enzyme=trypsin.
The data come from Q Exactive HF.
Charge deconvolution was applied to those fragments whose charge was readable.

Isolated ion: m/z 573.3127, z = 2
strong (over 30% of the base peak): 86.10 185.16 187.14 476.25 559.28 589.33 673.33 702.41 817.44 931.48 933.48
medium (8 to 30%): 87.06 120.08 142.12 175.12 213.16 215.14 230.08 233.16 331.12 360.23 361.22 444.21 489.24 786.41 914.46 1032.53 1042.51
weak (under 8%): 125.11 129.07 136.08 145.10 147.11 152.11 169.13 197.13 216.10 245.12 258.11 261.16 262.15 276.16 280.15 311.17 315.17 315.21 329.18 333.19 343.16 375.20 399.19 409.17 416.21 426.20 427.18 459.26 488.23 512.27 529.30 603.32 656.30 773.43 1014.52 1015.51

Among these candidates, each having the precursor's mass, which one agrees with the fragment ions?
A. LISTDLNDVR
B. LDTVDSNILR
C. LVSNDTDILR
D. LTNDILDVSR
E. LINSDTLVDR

Option: D; peptide: LTNDILDVSR. For the b and y ions, the match counts are 2 for A, 3 for B, 4 for C, 12 for D and 2 for E.

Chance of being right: 0.99
Annotation: 86.10 -> immonium L/I, 87.06 -> immonium N, 175.12 -> y1, 187.14 -> a2, 197.13 -> b2-H2O, 215.14 -> b2, 216.10 -> int(TN), 230.08 -> int(ND), 245.12 -> y2-NH3, 262.15 -> y2, 311.17 -> b3-H2O, 329.18 -> b3, 331.12 -> int(TND), 343.16 -> int(NDI), 361.22 -> y3, 416.21 -> a4, 426.20 -> b4-H2O, 427.18 -> b4-NH3, 444.21 -> b4, 476.25 -> y4, 589.33 -> y5, 702.41 -> y6, 817.44 -> y7, 914.46 -> y8-NH3, 931.48 -> y8, 1014.52 -> y9-H2O, 1015.51 -> y9-NH3, 1032.53 -> y9